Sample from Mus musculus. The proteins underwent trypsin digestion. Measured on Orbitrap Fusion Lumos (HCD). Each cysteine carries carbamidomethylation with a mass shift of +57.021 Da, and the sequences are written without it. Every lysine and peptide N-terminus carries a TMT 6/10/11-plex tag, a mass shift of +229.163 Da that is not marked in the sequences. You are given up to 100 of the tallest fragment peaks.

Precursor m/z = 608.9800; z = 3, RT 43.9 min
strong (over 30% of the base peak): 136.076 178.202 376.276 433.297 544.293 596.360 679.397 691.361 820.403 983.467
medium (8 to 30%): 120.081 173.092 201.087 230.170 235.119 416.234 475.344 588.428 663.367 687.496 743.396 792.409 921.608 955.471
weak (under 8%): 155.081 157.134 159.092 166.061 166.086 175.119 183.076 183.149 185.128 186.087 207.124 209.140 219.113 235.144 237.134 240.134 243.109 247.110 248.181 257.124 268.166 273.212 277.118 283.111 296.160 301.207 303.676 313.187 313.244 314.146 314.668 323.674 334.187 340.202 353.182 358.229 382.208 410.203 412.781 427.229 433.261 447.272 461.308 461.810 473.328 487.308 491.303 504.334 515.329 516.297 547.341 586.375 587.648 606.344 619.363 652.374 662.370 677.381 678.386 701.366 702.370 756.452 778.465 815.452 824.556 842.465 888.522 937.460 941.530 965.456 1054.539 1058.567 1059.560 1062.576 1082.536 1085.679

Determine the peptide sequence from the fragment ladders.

For precursor m/z 608.9800 and charge 3+: neutral mass 1823.918 Da.

y series, read from the C-terminus, beginning at water plus a proton (19.018):
y1 376.276: +357.258 = K(+229.16)
y2 433.297: +57.021 = G
y3 596.360: +163.063 = Y
y4 743.396: +147.036 = M(+15.99)
y5 842.465: +99.069 = V
The gap from the last y ion to the whole peptide (MH+) is 982.46, which corresponds to a gap (residues unknown)

b series, N-terminal end first, starting from the mass of a proton (1.007):
b1 301.207: +300.200 = A with the terminal +229.16
b2 416.234: +115.027 = D
b3 544.293: +128.059 = Q
b4 691.361: +147.068 = F
b5 820.403: +129.042 = E
b6 983.467: +163.064 = Y
b7 1082.536: +99.069 = V

The matched sequence, ADQFEYVM(+15.99)YGK, has a theoretical mass of 1823.917 Da.

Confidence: secure, 99%
Peak labels: immonium F at 120.081, immonium Y at 136.076, whole tag at 230.170, int. VM(+15.99) at 247.110, a(1) at 273.212, int. FE at 277.118, b(1) at 301.207, y(1) at 376.276, b(2) at 416.234, y(2) at 433.297, a(3) at 516.297, b(3) at 544.293, parent-CH4SO^3+ at 587.648, y(3) at 596.360, a(4) at 663.367, y(4)-CH4SO at 679.397, b(4) at 691.361, y(4) at 743.396, y(5)-CH4SO at 778.465, a(5) at 792.409, b(5) at 820.403, y(5) at 842.465, y(6)-CH4SO at 941.530, a(6) at 955.471, b(6)-H2O at 965.456, b(6) at 983.467, a(7) at 1054.539, b(7) at 1082.536